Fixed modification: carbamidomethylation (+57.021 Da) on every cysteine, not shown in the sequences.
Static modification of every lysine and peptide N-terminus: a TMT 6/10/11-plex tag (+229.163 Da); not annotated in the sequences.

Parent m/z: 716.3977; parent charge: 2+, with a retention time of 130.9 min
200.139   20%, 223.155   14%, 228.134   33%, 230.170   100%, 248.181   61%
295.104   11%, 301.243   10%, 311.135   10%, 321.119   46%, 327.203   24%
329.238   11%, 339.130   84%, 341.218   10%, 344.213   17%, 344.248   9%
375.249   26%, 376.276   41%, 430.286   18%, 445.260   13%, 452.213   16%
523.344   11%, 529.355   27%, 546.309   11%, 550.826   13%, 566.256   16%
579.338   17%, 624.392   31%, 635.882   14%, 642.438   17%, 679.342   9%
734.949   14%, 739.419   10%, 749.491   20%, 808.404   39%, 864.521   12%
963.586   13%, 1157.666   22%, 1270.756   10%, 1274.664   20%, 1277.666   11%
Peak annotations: 376.28 = y1 +K, 523.34 = y2 +F, 624.39 = y3 +T, 739.42 = y4 +D, 344.21 = b1 +N, 445.26 = b2 +T, 546.31 = b3 +T, 808.40 = b5 +FD, 230.17 = whole tag
Shortlist:
  NTTFDTFK	very high
Modified residues: only the fixed ones
Formula: C60[13C]8H104N12[15N]2O19
Monoisotopic mass: 1430.7811 Da
Mass error: -0.2 ppm
Matched intensity: 30%
Bond coverage: 7 of 7
Source protein: ATP-dependent RNA helicase DHX8 (DHX8, Q14562)
Protein positions: 60-67
Measured neutral mass: 1430.781 Da
Stretches of unproven order: none

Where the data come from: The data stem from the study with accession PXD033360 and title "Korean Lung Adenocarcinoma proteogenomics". Sample species: Homo sapiens. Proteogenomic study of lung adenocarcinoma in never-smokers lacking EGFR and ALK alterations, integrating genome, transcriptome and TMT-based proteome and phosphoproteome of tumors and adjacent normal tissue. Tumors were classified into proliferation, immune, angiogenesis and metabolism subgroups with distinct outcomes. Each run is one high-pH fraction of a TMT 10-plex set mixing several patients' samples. Sample details: material: lung tissue; clinical group: never-smoker lung adenocarcinoma without EGFR or ALK alteration; extract: tryptic peptides, high-pH reversed-phase fraction, global proteome; fraction: 2. The proteins had been digested by trypsin. Run on Q Exactive, fragmented with HCD.